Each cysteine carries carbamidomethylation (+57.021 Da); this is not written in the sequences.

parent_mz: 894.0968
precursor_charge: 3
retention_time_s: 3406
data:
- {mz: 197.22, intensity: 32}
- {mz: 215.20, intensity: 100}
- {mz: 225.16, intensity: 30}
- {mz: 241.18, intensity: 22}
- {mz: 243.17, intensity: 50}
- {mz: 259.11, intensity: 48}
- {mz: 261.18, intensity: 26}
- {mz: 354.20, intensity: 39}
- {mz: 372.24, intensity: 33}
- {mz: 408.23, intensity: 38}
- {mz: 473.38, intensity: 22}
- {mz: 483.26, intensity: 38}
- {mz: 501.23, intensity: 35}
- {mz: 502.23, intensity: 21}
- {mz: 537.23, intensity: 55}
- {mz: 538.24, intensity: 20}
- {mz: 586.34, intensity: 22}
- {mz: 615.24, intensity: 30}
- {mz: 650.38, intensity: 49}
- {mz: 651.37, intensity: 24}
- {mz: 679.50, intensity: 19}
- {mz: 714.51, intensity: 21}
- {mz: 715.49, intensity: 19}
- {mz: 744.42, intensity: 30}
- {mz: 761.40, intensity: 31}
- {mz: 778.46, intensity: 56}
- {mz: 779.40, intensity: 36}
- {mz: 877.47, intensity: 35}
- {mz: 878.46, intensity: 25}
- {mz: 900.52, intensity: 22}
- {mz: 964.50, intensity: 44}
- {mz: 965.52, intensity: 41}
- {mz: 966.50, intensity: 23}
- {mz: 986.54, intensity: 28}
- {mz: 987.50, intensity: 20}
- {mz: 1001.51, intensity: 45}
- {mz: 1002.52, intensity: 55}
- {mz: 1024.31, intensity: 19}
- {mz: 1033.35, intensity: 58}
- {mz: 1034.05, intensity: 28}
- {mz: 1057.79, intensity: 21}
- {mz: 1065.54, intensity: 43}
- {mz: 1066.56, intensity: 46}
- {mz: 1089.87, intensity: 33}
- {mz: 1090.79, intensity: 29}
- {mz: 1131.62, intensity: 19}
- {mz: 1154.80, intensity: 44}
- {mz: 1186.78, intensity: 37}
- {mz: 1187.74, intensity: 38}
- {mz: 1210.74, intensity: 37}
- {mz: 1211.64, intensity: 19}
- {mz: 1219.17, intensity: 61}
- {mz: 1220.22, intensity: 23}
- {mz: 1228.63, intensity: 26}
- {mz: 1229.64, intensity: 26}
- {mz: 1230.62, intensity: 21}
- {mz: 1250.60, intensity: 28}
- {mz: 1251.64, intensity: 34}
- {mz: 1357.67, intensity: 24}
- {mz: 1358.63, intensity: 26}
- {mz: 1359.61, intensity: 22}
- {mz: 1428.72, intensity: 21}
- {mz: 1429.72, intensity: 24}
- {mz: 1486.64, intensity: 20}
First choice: ELEEISERLEEASGATSAQIEM(+15.99)NK
Probability: 99%
Also possible: nothing close
PTMs: oxidation on M22; Error: +5.2 ppm; Bonds covered: 13 of 23; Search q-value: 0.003; Organism: Homo sapiens; Neutral mass: 2679.269 Da
Identified fragments:
| m/z | ion |
|---|---|
| 215.20 | a2 |
| 778.46 | y6 |
| 537.23 | y4 |
| 243.17 | b2 |
| 650.38 | y5 |
| 354.20 | b3-H2O |
| 408.23 | y3 |
| 483.26 | b4-H2O |
| 1210.74 | b22^2 |
| 779.40 | y6 13C |
| 501.23 | b4 |
| 372.24 | b3 |
| 761.40 | y6-NH3 |
| 225.16 | b2-H2O |
| 986.54 | b8 |
| 1034.05 | y19^2 |
| 261.18 | y2 |
| 1228.63 | b10 |
| 1357.67 | b11 |
| 651.37 | y5 13C |
| 586.34 | a5 |
| 1428.72 | b12 |
| 987.50 | b8 13C |
| 538.24 | y4 13C |
| 679.50 | b11^2 |

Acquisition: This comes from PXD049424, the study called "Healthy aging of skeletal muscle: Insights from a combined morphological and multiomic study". Derived from Homo sapiens. Sample details: material: skeletal muscle biopsy; clinical group: healthy (no neuromuscular disorder); extract: whole tissue protein lysate, tryptic digest. The proteins had been digested by trypsin. Tandem mass spectra were obtained on Orbitrap Fusion Lumos by means of HCD fragmentation. Fragments were measured at unit resolution, so match them within 0.5 m/z.